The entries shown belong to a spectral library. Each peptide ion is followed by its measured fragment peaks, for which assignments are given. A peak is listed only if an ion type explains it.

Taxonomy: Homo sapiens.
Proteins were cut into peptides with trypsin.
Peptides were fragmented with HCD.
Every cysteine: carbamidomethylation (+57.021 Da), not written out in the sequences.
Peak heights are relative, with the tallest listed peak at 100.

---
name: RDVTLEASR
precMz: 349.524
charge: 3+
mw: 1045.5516
mz: [112.0871, 157.1089, 158.0926, 175.1193, 187.1438, 215.1392, 227.6238, 236.6305, 243.1322, 244.1378, 245.1242, 255.1088, 262.1512, 272.1356, 315.1783, 316.1627, 333.1888, 343.2091, 371.2033, 437.2173, 454.2410, 462.2311, 472.2513, 557.3455, 575.3165, 585.3405]
RelativeIntensity: [5, 6, 22, 61, 5, 6, 6, 3, 3, 3, 22, 15, 33, 62, 15, 3, 80, 16, 38, 5, 90, 100, 74, 27, 20, 24]
label: ["imm. R-NH3", "y1-H2O+", "y1-NH3+", "y1+", "int. TL-CO", "int. TL", "b4-H2O++", "b4++", "int. LE", "a2+", "y2-NH3+", "b2-NH3+", "y2+", "b2+", "y3-H2O+", "y3-NH3+", "y3+", "a3+", "b3+", "y8-NH3++", "b4-H2O+", "y4+", "b4+", "a5+", "y5+", "b5+"]
Confidence: 0.99

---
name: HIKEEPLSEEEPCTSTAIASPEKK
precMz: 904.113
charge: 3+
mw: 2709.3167
mz: [102.0551, 110.0712, 129.1020, 147.1124, 223.1547, 227.1020, 230.0954, 251.1496, 258.0900, 275.2068, 501.3015, 532.2736, 588.3332, 596.7933, 637.3294, 659.3695, 661.3155, 685.2988, 686.3507, 695.3546, 709.8446, 759.8733, 772.4553, 789.8585, 843.4959, 847.4688, 898.1068, 925.4149, 944.5362, 960.9330, 969.9324, 1031.5770, 1037.4973, 1063.5328, 1132.6229, 1166.5433, 1192.5790, 1230.5878, 1287.1267, 1292.6416, 1293.6298, 1321.6219, 1389.7007]
RelativeIntensity: [7, 29, 34, 16, 63, 7, 5, 81, 16, 28, 38, 13, 24, 26, 22, 30, 53, 5, 8, 100, 7, 5, 29, 8, 23, 9, 8, 7, 14, 5, 5, 24, 20, 6, 25, 5, 17, 41, 5, 5, 6, 52, 76]
label: ["imm. E", "imm. H", "y1-H2O+", "y1+", "a2+", "int. EP", "int. PC-CO", "b2+", "int. PC", "y2+", "y4+", "b9++", "y5+", "b10++", "b5+", "y6+", "b11++", "int. PLSEEE", "y13-H2O++", "y13++", "b12++", "y14++", "y7+", "b13++", "y8+", "b7+", "prec-H2O+++", "b16-H2O++", "y9+", "b17-H2O++", "b17++", "y10+", "y19++", "b9+", "y11+", "y21++", "b10+", "y22++", "y23++", "y12+", "a11+", "b11+", "y13+"]
Confidence: 0.99